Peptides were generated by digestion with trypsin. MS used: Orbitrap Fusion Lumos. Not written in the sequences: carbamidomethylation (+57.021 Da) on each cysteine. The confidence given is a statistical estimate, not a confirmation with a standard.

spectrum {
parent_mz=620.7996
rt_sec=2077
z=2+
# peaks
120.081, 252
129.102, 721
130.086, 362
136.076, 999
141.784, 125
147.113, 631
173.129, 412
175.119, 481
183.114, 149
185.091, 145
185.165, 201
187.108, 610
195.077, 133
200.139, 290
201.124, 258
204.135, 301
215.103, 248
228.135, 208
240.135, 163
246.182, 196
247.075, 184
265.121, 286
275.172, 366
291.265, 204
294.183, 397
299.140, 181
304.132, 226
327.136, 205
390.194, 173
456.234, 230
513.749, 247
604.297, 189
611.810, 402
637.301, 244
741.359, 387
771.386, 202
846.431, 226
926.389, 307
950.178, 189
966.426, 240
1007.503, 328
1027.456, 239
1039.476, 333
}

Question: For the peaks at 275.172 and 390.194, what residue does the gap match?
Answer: The gap amounts to 115.022; the matching residue is asparagine (N) with deamidation at residue mass 115.027.

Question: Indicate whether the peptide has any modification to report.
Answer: Yes, the peptide has deamidation on N9.

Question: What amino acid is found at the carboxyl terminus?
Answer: That is lysine (K).

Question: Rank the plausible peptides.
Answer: DVDGLHDVN(+0.98)AGK
How sure: 0.99

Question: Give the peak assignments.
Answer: 147.113 y1 | 204.135 y2 | 275.172 y3 | 390.194 y4 | 604.297 y6 | 741.359 y7 | 456.234 y9^2 | 513.749 y10^2 | 215.103 b2 | 637.301 b6 | 966.426 b9 | 129.102 y1-H2O | 130.086 y1-NH3 | 187.108 a2